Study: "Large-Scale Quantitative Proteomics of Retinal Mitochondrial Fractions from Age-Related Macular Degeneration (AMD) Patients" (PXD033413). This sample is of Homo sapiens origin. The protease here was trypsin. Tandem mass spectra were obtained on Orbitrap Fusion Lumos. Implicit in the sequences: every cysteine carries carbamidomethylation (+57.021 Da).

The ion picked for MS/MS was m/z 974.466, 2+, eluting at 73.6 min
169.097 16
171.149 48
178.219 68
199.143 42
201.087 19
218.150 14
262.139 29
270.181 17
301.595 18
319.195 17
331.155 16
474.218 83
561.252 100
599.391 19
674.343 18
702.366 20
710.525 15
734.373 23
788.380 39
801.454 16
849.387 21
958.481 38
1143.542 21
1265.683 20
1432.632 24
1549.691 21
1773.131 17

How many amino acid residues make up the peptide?
19 amino acid residues.

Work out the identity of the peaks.
262.139 y2, 474.218 y4, 561.252 y5, 674.343 y6, 788.380 y7, 958.481 y9, 1143.542 y11, 1549.691 y15, 199.143 b2, 270.181 b3, 171.149 a2, 201.087 int. AE

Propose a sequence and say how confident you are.
VVAEGFDSANGINISPDDK
Match probability: 99%
Could also be: nothing close

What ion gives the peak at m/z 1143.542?
Identity of m/z 1143.542: y11 - the last 11 residues (ANGINISPDDK), charge 1+.